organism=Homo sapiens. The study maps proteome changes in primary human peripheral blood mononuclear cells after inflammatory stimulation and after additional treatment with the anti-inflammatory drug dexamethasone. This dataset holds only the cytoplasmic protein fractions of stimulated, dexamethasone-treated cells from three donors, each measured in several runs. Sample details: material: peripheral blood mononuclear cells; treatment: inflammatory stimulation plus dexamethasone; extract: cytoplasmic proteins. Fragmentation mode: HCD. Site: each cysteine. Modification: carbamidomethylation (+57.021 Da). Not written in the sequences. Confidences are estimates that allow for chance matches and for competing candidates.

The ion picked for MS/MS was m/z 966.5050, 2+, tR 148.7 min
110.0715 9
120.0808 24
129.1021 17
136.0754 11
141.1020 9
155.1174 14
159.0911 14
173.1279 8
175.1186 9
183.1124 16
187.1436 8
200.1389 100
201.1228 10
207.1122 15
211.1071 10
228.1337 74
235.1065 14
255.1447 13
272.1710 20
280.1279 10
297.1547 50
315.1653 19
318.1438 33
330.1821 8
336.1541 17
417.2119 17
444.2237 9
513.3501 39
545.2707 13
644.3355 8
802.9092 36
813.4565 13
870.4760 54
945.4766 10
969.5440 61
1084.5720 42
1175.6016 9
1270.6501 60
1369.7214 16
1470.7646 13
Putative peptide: NISFTVWDVGGQDKIRP
Confidence: 0.99
Modified residues: none; Theoretical neutral mass: 1930.9901 Da; Mass error: +2.8 ppm; Share of listed intensity explained: 82%; Order not fixed by the main ion series: N1-I2, G11-D13, K14-I15, R16-P17
Annotation: F immonium at 120.0808; W immonium at 159.0911; int. IS-CO at 173.1279; int. IS-H2O at 183.1124; a2 at 200.1389; int. IS at 201.1228; int. SF-CO at 207.1122; b2-NH3 at 211.1071; b2 at 228.1337; int. SF at 235.1065; y2-NH3 at 255.1447; y2 at 272.1710; b3-H2O at 297.1547; b3 at 315.1653; int. SFT-H2O at 318.1438; int. SFT at 336.1541; b4-H2O at 444.2237; y4 at 513.3501; b5-H2O at 545.2707; b6-H2O at 644.3355; y7 at 813.4565; y8 at 870.4760; y9 at 969.5440; y10 at 1084.5720; y11 at 1270.6501; y12 at 1369.7214; y13 at 1470.7646